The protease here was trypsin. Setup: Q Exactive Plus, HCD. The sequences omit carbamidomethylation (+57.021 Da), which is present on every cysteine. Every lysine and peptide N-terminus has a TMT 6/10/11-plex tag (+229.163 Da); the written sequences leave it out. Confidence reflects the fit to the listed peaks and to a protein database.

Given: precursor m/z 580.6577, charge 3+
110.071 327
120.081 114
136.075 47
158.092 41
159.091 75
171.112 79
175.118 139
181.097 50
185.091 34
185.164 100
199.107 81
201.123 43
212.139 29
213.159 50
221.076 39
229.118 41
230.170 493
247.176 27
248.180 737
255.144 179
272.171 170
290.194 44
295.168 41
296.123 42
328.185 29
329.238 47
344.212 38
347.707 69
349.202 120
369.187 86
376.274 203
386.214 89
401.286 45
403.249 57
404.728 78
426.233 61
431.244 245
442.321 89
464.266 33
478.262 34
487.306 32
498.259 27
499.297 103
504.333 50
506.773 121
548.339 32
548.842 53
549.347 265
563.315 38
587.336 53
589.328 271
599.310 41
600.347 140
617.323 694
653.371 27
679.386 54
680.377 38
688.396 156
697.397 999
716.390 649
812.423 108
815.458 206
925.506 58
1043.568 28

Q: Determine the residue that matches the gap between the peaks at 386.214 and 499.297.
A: Gap: 113.083 | Match: leucine or isoleucine (L/I) | Residue mass: 113.084

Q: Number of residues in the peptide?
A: Number of residues: 14.

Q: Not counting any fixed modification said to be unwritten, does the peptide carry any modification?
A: No, none to report.

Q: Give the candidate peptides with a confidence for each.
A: GGSWVVIDPTINPR (confident)

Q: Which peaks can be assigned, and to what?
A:
m/z 158.092: y1-NH3
m/z 159.091: W immonium
m/z 171.112: internal PT-CO
m/z 175.118: y1
m/z 181.097: internal PT-H2O
m/z 185.164: internal VI-CO
m/z 199.107: internal PT
m/z 201.123: internal ID-CO
m/z 213.159: internal VI
m/z 229.118: internal ID
m/z 230.170: whole tag
m/z 255.144: y2-NH3
m/z 272.171: y2
m/z 328.185: internal VID
m/z 344.212: b2
m/z 349.202: y6++
m/z 369.187: y3-NH3
m/z 386.214: y3
m/z 403.249: a3
m/z 426.233: internal PTIN
m/z 431.244: b3
m/z 499.297: y4
m/z 589.328: a4
m/z 599.310: b4-H2O
m/z 600.347: y5
m/z 617.323: b4
m/z 679.386: y6-H2O
m/z 680.377: y6-NH3
m/z 688.396: a5
m/z 697.397: y6
m/z 716.390: b5
m/z 812.423: y7
m/z 815.458: b6
m/z 925.506: y8
m/z 1043.568: b8

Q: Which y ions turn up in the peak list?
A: y1, y2, y3, y4, y5, y6, y7 and y8.

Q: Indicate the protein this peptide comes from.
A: Acetyl-CoA carboxylase 1 (Acaca, Q5SWU9), residues 2089 to 2102.